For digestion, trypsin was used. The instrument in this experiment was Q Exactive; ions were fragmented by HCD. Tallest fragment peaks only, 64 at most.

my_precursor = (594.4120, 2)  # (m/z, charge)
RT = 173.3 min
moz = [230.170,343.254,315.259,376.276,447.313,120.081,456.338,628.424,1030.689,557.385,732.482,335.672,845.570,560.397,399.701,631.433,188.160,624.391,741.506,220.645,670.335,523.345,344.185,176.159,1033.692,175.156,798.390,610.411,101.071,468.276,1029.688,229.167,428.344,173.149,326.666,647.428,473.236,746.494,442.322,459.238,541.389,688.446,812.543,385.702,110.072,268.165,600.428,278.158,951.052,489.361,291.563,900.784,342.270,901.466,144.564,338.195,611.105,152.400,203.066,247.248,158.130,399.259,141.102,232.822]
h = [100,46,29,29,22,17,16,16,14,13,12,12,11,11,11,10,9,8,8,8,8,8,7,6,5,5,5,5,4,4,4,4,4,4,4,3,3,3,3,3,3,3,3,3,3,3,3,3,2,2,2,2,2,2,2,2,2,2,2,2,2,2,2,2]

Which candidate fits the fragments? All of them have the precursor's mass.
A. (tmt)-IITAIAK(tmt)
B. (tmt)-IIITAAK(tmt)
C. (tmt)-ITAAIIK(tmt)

Selected: A, (tmt)-IITAIAK(tmt).

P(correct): 95%
Annotation:
230.17 cleaved tag
315.26 a(1)
343.25 b(1)
376.28 y(1)
399.26 internal-ITAI
428.34 a(2)
447.31 y(2)
456.34 b(2)
557.39 b(3)
560.40 y(3)
600.43 a(4)
610.41 b(4)-H2O
628.42 b(4)
631.43 y(4)
732.48 y(5)
741.51 b(5)
812.54 b(6)
845.57 y(6)